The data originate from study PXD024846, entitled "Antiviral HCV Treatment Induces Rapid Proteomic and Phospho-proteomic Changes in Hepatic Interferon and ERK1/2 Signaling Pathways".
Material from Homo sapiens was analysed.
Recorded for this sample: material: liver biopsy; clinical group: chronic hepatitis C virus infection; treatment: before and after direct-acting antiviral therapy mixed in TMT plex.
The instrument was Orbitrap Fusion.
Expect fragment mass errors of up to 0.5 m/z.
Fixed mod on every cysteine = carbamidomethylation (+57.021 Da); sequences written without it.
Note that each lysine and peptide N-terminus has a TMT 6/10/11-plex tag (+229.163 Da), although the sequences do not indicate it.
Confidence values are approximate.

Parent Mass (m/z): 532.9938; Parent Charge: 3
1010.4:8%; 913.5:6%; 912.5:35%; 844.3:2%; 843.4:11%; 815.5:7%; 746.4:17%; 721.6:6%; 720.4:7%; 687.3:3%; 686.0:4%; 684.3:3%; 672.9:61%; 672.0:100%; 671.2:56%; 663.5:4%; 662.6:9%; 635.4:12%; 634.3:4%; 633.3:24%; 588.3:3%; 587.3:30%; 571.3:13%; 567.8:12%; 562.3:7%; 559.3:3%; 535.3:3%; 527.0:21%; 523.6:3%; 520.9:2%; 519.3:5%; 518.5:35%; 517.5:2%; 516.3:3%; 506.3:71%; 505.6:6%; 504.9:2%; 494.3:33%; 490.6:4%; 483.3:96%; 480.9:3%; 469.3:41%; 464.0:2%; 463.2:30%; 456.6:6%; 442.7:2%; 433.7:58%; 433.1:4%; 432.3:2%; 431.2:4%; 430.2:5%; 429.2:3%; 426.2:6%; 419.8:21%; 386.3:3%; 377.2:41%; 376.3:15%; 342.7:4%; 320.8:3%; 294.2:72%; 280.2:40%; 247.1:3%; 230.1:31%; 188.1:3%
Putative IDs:
- KPS[Phospho]LVASK, 99%
Elemental formula: C61[13C]12H129N13[15N]3O20P; Theoretical neutral mass: 1595.9620 Da; Error: -1.5 ppm; Cleavages seen: 6 of 7; Source protein: cAMP-regulated phosphoprotein 19 (ARPP19, P56211); Protein's organism: Homo sapiens; Measured neutral mass: 1595.960 Da; Residues the ladder does not order: V5-A6
Ion assignments:
mz,ion
294.2,b1(2+)
433.7,b4-H3PO4(2+)
377.2,b3-H3PO4(2+)
912.5,y7-H3PO4
587.3,b1
463.2,y2
633.3,y4
527.0,p-H2O(3+)
746.4,y5
376.3,y1
567.8,b6(2+)
562.3,b7-H3PO4(2+)
815.5,y6-H3PO4
426.2,b3(2+)
505.6,y7(2+)
342.7,b2(2+)
634.3,y4 M+1
516.3,y3-H2O
588.3,b1 M+1
464.0,y2 M+1